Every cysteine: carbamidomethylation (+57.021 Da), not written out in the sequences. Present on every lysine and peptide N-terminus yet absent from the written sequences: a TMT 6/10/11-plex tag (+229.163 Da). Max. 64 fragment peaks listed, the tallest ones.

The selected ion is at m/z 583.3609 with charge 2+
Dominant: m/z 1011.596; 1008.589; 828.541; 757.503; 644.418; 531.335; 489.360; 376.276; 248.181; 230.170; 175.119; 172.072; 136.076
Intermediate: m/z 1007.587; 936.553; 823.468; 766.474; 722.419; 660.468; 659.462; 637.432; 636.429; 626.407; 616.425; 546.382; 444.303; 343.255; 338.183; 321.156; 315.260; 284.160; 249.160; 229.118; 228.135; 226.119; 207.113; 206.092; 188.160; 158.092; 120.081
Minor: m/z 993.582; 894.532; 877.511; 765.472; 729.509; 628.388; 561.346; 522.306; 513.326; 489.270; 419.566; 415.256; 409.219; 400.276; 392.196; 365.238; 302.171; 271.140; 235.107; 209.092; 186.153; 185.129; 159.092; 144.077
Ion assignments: 175.119: y1; 338.183: y2; 409.219: y3; 522.306: y4; 722.419: y6; 823.468: y7; 343.255: b1; 444.303: b2; 531.335: b3; 644.418: b4; 757.503: b5; 828.541: b6; 158.092: y1-17; 321.156: y2-17; 392.196: y3-17; 513.326: b3-18; 626.407: b4-18; 315.260: a1; 616.425: a4; 729.509: a5; 185.129: internal LA; 207.113: internal AY-28; 235.107: internal AY; 284.160: internal TSL-18; 302.171: internal TSL; 415.256: internal TSLL; 136.076: imm(Y); 230.170: intact tag
What it could be:
  ITSLLAYR | secure
Mods: only the fixed ones
Formula: C51[13C]4H93N12[15N]O14
Explained intensity: 56%
Bond coverage: 7 of 7
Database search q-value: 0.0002
Source protein: Protein TASOR (TASOR, Q9UK61)
Protein's organism: Homo sapiens
Precursor neutral mass: 1164.707 Da
Order not shown by the fragments: none

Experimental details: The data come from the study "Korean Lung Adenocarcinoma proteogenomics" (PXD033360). The specimen is from Homo sapiens. Sample details: material: lung tissue; clinical group: never-smoker lung adenocarcinoma without EGFR or ALK alteration; extract: tryptic peptides, high-pH reversed-phase fraction, global proteome; fraction: 4. Digestion enzyme: trypsin. Spectra from Q Exactive, fragmentation method HCD.